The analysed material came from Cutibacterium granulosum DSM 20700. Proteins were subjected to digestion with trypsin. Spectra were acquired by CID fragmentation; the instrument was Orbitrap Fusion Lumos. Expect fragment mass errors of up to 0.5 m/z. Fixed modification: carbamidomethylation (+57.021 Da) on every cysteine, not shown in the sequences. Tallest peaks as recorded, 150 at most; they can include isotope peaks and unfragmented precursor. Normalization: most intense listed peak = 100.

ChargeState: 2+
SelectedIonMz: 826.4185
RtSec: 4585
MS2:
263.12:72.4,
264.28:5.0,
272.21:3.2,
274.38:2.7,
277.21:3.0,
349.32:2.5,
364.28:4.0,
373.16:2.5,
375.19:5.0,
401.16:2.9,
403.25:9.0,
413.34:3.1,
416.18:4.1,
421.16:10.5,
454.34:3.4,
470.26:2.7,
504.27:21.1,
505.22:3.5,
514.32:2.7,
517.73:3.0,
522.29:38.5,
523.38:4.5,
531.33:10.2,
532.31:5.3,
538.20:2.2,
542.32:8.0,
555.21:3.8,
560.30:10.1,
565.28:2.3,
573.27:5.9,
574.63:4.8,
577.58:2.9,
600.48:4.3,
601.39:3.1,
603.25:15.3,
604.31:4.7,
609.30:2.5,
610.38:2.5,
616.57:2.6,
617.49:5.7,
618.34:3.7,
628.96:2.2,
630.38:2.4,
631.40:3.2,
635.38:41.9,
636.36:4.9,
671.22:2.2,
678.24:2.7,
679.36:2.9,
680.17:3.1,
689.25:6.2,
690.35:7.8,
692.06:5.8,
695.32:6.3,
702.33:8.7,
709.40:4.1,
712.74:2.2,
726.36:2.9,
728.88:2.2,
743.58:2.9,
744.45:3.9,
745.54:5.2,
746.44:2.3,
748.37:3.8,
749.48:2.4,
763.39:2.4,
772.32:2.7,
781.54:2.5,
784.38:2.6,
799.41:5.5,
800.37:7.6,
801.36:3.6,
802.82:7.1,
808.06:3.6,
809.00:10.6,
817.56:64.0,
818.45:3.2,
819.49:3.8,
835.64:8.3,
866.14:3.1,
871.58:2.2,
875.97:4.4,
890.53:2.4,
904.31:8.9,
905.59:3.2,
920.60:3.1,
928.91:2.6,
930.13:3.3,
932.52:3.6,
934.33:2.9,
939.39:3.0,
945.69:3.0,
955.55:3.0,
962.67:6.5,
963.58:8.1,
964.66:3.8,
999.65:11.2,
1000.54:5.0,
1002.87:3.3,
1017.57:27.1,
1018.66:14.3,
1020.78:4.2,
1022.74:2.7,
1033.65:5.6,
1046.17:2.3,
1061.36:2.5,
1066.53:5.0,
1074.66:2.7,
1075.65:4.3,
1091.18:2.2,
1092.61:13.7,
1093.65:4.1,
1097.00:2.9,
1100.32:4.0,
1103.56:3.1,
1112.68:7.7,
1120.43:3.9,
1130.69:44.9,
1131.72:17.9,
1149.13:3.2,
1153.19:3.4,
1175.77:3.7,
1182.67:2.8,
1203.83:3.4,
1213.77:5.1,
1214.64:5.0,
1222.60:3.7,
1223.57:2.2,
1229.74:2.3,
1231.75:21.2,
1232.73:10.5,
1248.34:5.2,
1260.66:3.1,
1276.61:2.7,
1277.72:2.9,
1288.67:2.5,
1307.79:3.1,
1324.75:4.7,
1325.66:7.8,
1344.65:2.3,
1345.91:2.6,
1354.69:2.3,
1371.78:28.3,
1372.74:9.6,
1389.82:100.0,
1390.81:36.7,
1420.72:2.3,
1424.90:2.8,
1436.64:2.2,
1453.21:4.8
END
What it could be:
#1 VVETMEQSLLTGTPF [0.99]
Molecular formula: C73H118N16O25S; Precursor error: +3.0 ppm; Specificity: one end was not made by the enzyme
Peaks accounted for: 263.12 -> y2 | 364.28 -> y3 | 403.25 -> y4-H2O | 421.16 -> y4 | 504.27 -> y5-H2O | 505.22 -> y5-H2O iso1 | 522.29 -> y5 | 523.38 -> y5 iso1 | 542.32 -> b5-H2O | 560.30 -> b5 | 635.38 -> y6 | 636.36 -> y6 iso1 | 748.37 -> y7 | 749.48 -> y7 iso1 | 799.41 -> b7-H2O | 800.37 -> b7-NH3 | 801.36 -> b7-NH3 iso1 | 817.56 -> p-H2O++ | 835.64 -> y8 | 904.31 -> b8 | 963.58 -> y9 | 964.66 -> y9 iso1 | 999.65 -> b9-H2O | 1017.57 -> b9 | 1018.66 -> b9 iso1 | 1092.61 -> y10 | 1093.65 -> y10 iso1 | 1112.68 -> b10-H2O | 1130.69 -> b10 | 1131.72 -> b10 iso1 | 1231.75 -> b11 | 1232.73 -> b11 iso1 | 1288.67 -> b12 | 1324.75 -> y12 | 1371.78 -> b13-H2O | 1389.82 -> b13 | 1390.81 -> b13 iso1